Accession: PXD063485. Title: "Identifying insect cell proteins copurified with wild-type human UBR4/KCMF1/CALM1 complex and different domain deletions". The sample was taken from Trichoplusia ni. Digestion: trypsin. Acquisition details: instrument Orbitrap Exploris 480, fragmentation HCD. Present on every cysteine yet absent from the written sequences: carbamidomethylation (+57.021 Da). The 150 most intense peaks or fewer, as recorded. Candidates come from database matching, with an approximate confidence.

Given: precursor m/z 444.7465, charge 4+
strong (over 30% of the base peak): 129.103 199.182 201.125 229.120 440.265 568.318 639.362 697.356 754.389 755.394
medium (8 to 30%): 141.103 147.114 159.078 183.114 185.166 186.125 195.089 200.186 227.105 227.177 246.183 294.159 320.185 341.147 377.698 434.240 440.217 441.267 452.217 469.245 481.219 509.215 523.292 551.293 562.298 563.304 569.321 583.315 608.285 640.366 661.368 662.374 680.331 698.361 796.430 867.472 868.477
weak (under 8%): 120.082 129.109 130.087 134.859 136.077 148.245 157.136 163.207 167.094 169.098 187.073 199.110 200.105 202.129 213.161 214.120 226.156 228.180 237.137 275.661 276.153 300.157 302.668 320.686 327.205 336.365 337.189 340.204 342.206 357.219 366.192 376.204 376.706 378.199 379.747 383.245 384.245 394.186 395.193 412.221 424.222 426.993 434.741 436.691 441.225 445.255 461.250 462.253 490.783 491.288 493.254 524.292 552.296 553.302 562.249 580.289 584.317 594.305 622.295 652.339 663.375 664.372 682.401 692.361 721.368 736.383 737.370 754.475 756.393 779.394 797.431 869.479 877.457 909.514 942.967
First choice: DLKPENVLLDAQGHVK
Confidence in the match: 0.99
PTMs: none | Precursor error: -0.5 ppm | Share of listed intensity explained: 73% | Protein match: Ribosomal protein S6 kinase (LOC113504422, A0A7E5WP50) | Species: Trichoplusia ni | Order not fixed by the main ion series: D1-L2, P4-E5, A11-Q12
Ions assigned: 147.114 y1, 246.183 y2, 383.245 y3, 440.265 y4, 639.362 y6, 320.185 y6++, 754.389 y7, 377.698 y7++, 867.472 y8, 434.240 y8++, 490.783 y9++, 229.120 b2, 357.219 b3, 583.315 b5, 697.356 b6, 796.430 b7, 909.514 b8, 129.103 y1-H2O, 130.087 y1-NH3, 551.293 y5-NH3, 276.153 y5-NH3++, 736.383 y7-H2O, 737.370 y7-NH3, 680.331 b6-NH3, 779.394 b7-NH3, 201.125 a2, 159.078 int. DA-CO, 167.094 int. GH-CO, 185.166 int. VL-CO, 186.125 int. NV-CO, 187.073 int. DA, 195.089 int. GH, 199.110 int. PE-CO, 199.182 int. LL-CO, 200.105 int. AQ, 213.161 int. VL, 214.120 int. NV, 226.156 int. KP, 227.105 int. PE, 227.177 int. LL, 237.137 int. HV, 294.159 int. GHV, 300.157 int. LDA, 327.205 int. NVL, 341.147 int. PEN, 342.206 int. LLD, 394.186 int. AQGH, 440.217 int. PENV, 469.245 int. KPEN, 553.302 int. PENVL, 200.186 int. LL-CO M+1, 202.129 a2 M+1, 228.180 int. LL M+1, 320.686 y6++ M+1, 378.199 y7++ M+1, 434.741 y8++ M+1, 441.225 int. PENV M+1, 441.267 y4 M+1, 552.296 y5-NH3 M+1, 584.317 b5 M+1, 640.366 y6 M+1, 698.361 b6 M+1, 755.394 y7 M+1, 756.393 y7 M+2, 797.431 b7 M+1, 868.477 y8 M+1, 869.479 y8 M+2